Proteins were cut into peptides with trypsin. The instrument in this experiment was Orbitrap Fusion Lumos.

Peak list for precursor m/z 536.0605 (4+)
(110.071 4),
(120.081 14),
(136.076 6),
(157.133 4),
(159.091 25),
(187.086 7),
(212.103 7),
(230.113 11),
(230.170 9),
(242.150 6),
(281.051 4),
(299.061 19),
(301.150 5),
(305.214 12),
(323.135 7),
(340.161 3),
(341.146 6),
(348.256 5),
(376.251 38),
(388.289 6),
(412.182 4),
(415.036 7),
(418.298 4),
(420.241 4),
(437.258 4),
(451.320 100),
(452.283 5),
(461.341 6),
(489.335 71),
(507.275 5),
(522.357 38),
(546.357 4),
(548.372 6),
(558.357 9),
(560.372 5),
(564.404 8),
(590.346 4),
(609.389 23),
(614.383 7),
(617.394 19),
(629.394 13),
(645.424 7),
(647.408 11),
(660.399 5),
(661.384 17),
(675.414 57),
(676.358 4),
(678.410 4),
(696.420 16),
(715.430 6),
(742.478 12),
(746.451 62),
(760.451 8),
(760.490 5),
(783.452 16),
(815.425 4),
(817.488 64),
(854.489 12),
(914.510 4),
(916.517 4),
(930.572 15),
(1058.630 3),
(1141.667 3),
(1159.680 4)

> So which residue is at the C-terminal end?
Lysine, K.

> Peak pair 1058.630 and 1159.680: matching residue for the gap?
The difference is 101.050, which corresponds to threonine (T), residue mass 101.048.

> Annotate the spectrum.
ion	m/z
y1	451.320
y2	522.357
y3	609.389
y4	696.420
y5	783.452
y6	854.489
b1	376.251
b2	489.335
b3	675.414
b4	746.451
b5	817.488
b6	930.572
b7	1058.630
b8	1159.680
y4-H2O	678.410
b8-H2O	1141.667
a1	348.256
a2	461.341
internal QT-H2O	212.103
internal QT	230.113
internal LQ	242.150
internal TQA	301.150
W immonium	159.091
intact tag	305.214

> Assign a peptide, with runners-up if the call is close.
(tmtpro)-AIWAALQTQASSSAK(tmtpro) (99%)

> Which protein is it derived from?
UDP-glucose:glycoprotein glucosyltransferase 1 (Uggt1, Q6P5E4), residues 813 to 827.